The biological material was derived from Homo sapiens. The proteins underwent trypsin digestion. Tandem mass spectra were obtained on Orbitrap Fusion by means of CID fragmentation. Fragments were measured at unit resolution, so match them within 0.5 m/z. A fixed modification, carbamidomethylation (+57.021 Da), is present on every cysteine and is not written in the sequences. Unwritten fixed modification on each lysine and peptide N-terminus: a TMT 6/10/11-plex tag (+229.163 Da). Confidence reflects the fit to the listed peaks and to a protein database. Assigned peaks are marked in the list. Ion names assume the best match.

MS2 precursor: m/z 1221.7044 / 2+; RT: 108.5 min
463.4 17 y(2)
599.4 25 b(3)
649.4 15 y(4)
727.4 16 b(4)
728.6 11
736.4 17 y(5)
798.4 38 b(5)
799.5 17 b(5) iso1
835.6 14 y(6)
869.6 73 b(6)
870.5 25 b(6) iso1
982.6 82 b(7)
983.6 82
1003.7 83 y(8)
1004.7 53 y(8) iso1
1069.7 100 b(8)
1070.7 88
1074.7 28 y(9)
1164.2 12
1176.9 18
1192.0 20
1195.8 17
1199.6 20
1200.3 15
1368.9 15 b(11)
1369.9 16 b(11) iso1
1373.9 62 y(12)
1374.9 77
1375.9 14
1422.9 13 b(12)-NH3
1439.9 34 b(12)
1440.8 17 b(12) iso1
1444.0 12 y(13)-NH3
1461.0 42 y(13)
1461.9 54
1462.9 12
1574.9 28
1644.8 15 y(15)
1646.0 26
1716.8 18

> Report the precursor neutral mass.
Using (m/z − 1.00728) × 2, the mass is 2441.394 Da.

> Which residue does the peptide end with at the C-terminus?
Lysine, symbol K.

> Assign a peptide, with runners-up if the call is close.
LQQQAALSPTTAPAVSSVSK
Confidence: firm, 99%
Alternatives: -

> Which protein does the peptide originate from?
Transcriptional repressor p66-beta (GATAD2B, Q8WXI9), residues 479 to 498.

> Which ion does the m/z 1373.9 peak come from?
Peak m/z 1373.9 -> y(12): the last 12 residues (PTTAPAVSSVSK), charge 1+.